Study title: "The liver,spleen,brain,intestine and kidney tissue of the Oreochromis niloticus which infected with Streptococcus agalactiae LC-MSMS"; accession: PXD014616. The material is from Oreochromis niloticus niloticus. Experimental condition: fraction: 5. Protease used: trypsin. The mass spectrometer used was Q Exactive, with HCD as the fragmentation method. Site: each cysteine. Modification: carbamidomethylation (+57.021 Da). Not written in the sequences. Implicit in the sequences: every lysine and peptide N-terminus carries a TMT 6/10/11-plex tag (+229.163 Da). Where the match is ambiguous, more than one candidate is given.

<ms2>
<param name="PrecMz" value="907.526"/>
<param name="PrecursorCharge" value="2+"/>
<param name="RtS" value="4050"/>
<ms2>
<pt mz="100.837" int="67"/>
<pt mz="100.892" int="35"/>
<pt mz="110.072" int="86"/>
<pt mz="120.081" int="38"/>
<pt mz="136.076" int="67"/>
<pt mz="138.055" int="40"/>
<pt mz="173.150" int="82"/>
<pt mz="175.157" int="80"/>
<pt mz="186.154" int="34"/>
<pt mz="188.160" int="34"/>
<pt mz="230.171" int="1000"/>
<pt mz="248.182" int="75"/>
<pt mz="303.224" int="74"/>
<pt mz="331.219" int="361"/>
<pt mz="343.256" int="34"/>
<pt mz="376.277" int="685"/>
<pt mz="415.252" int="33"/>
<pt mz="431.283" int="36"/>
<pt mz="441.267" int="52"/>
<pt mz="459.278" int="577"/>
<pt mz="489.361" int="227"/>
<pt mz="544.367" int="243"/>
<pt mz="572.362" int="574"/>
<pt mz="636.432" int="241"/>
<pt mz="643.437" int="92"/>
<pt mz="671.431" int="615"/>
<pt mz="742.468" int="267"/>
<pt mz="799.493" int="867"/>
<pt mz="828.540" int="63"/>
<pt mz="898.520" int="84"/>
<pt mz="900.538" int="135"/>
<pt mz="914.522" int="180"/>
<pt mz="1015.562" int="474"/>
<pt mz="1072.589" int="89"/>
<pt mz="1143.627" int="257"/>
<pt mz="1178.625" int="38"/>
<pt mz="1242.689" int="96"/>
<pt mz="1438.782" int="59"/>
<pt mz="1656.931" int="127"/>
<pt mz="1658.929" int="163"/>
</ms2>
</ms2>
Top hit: TQLVAGTN[Deamidated]YFIK (0.95)
Mods: deamidation on N8
Elemental formula: C79[13C]8H138N16[15N]2O23
Theoretical neutral mass: 1813.0391 Da
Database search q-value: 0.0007
Assigned peaks: 376.277 is y1 | 489.361 is y2 | 636.432 is y3 | 914.522 is y5 | 1072.589 is y7 | 1143.627 is y8 | 1242.689 is y9 | 331.219 is b1 | 459.278 is b2 | 572.362 is b3 | 671.431 is b4 | 742.468 is b5 | 799.493 is b6 | 900.538 is b7 | 1015.562 is b8 | 1178.625 is b9 | 1438.782 is b11 | 441.267 is b2-H2O | 303.224 is a1 | 431.283 is a2 | 544.367 is a3 | 643.437 is a4 | 898.520 is prec-H2O^2 | 120.081 is imm(F) | 136.076 is imm(Y) | 230.171 is whole tag